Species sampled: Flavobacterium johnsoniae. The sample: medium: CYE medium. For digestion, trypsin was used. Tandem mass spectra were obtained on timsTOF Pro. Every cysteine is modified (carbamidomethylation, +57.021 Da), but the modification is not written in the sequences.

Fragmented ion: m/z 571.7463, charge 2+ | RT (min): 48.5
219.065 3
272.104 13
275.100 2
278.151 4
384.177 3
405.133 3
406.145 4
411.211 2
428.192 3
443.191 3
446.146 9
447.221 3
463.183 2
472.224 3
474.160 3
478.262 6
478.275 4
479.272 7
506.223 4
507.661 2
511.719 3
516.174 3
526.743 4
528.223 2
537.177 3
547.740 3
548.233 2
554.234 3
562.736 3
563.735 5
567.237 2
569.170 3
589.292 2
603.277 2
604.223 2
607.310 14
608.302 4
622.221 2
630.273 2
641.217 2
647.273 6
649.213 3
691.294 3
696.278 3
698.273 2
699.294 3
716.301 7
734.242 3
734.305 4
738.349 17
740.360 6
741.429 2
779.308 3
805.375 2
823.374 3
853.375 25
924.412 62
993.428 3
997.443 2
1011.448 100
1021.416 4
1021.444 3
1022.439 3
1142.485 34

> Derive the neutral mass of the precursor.
By the relation M = (m/z − 1.00728) × 2, M is 1141.478 Da.

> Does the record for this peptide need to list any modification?
No, there is none to report.

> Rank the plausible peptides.
MSADMESIMK, probability 99%

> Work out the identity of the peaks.
1011.448 y9+ | 924.412 y8+ | 1142.485 p+ | 853.375 y7+ | 738.349 y6+ | 607.310 y5+ | 272.104 b3-H2O+ | 278.151 y2+ | 506.223 y9++ | 478.275 y4+ | 562.736 p-H2O++ | 734.242 b7-H2O+ | 993.428 y9-H2O+ | 589.292 y5-H2O+

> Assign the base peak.
The ion observed at m/z 1011.448 is y9+. It represents the last 9 residues (SADMESIMK), charge 1+.

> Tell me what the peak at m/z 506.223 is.
The peak at m/z 506.223 is y9++: the last 9 residues (SADMESIMK), charge 2+.

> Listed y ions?
y2, y4, y5, y6, y7, y8 and y9.